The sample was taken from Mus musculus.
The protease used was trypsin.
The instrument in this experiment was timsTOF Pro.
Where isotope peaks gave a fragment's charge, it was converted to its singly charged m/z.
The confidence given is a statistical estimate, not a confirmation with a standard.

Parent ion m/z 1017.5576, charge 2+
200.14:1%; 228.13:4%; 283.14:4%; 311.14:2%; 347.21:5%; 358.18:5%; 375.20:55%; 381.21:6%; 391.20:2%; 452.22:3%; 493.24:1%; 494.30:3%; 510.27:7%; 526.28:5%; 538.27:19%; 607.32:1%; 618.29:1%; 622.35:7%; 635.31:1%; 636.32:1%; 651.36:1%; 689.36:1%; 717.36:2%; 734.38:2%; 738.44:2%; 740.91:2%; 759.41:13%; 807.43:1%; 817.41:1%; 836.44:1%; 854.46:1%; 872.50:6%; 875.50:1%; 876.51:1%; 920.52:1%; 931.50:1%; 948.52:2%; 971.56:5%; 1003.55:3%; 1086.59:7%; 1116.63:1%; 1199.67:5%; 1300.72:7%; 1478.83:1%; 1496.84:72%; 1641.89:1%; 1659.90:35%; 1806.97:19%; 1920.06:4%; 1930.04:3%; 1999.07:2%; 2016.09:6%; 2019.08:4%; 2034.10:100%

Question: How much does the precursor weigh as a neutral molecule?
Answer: It is 2033.101 Da, since (m/z − 1.00728) × 2 gives that value.

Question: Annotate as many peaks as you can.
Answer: a2+ at 200.14; b2+ at 228.13; int FY-CO at 283.14; int FY at 311.14; a3+ at 347.21; b3-NH3+ at 358.18; b3+ at 375.20; y3+ at 381.21; y4+ at 494.30; a4+ at 510.27; int PVTLD at 526.28; b4+ at 538.27; a5+ at 607.32; b5-NH3+ at 618.29; y5+ at 622.35; b5+ at 635.31; b6-NH3+ at 717.36; b6+ at 734.38; y6+ at 759.41; b7-H2O+ at 817.41; y7+ at 872.50; a8+ at 920.52; b8+ at 948.52; y8+ at 971.56; y9+ at 1086.59; y10+ at 1199.67; y11+ at 1300.72; y13-H2O+ at 1478.83; y13+ at 1496.84; y14-H2O+ at 1641.89; y14+ at 1659.90; y15+ at 1806.97; y16+ at 1920.06; prec+ at 2034.10

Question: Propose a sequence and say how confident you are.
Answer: NLFYPVTLDVLHQIFSK
Assignment confidence: 99%